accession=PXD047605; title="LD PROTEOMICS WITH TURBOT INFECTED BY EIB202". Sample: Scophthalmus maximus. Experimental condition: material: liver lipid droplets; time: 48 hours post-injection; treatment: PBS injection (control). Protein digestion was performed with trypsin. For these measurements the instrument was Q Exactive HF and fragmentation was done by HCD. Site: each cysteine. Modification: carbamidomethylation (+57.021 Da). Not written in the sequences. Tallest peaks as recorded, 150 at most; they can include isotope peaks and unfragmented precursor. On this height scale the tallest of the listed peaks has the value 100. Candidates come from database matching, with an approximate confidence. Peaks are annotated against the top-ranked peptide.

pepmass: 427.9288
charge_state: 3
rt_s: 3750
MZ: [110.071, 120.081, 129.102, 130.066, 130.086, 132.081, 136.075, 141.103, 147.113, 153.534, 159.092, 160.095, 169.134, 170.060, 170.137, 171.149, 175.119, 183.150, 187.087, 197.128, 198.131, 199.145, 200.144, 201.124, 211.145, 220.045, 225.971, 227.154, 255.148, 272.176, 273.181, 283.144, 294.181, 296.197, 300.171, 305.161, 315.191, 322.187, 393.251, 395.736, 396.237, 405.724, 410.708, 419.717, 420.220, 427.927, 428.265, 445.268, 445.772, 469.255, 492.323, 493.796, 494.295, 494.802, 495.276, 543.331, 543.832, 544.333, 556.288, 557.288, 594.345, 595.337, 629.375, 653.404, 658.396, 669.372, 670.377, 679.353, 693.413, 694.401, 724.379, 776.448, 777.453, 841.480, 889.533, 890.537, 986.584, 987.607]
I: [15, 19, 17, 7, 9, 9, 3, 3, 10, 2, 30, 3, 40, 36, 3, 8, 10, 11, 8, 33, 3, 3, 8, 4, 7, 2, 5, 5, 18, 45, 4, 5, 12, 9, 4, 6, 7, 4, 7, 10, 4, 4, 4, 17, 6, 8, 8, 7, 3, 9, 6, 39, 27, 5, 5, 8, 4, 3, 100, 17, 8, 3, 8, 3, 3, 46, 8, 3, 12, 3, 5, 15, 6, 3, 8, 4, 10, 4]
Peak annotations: 110.07 immonium H, 120.08 immonium F, 129.10 y1-H2O, 130.09 y1-NH3, 147.11 y1, 169.13 a2, 170.14 a2 13C, 197.13 b2, 198.13 b2 13C, 294.18 y2, 296.20 b3, 315.19 y5++, 393.25 b4, 395.74 b7++, 396.24 b7++ 13C, 427.93 precursor+++, 428.27 precursor+++ 13C, 445.27 b8++, 445.77 b8++ 13C, 492.32 y4, 493.80 y8++, 494.30 y8++ 13C, 495.28 internal PLFH, 543.33 y9++, 543.83 y9++ 13C, 544.33 y9++ 13C2, 594.35 internal PLFHV, 629.38 y5, 653.40 b6, 693.41 internal PLFHVV, 776.45 y6, 777.45 y6 13C, 889.53 b8, 890.54 b8 13C, 986.58 y8
Leading candidate: PVVPLFHVVFK (prob. 99%)
Mods: none; Elemental formula: C66H100N14O12; Monoisotopic mass: 1280.7645 Da; Error: +0.0 ppm; Cleavages seen: 9 of 10; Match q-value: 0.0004; Order taken from the database: P1-V2